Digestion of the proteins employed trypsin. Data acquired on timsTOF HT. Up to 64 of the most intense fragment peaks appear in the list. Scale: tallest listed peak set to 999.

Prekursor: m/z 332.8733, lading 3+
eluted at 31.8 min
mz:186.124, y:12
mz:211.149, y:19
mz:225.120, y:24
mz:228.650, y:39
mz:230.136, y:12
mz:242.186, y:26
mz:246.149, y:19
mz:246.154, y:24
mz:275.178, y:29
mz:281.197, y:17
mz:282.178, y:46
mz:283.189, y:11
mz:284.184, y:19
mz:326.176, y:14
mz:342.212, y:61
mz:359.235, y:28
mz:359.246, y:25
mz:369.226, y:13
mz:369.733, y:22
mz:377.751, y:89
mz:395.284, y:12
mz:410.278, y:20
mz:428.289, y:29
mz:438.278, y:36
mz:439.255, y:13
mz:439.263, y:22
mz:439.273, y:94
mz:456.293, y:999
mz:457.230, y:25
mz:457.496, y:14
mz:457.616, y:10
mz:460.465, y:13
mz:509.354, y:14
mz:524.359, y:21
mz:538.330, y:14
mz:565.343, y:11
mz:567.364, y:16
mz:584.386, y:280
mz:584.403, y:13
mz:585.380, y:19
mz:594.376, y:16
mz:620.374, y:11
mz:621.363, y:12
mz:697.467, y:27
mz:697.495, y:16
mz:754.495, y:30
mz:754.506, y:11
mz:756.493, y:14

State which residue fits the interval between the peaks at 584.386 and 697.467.
The residue mass of leucine or isoleucine (L/I) is 113.084, which matches the gap of 113.081.

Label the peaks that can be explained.
225.120 → b2-H2O
228.650 → y4++
242.186 → int LK
246.154 → y2
282.178 → int PLA
284.184 → y5-NH3++
342.212 → y3-NH3
359.235 → y3
377.751 → y7++
410.278 → int KPLA
438.278 → y4-H2O
439.263 → y4-NH3
456.293 → y4
567.364 → y5-NH3
584.386 → y5
620.374 → b6-H2O
621.363 → b6-NH3
697.467 → y6
754.495 → y7

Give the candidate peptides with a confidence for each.
  ELGLKPLAR (very likely, 90%)

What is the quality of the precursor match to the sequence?
The calculated value is m/z 332.8782, and the resulting error is -14.7 ppm.

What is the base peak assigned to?
The peak at m/z 456.293 belongs to y4, i.e. the last 4 residues (PLAR), charge 1+.

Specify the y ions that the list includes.
y2, y3, y4, y5, y6 and y7.

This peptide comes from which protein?
3-ketoacyl-CoA thiolase (NEF87_001581, A0ABY6HP46), residues 352 to 360.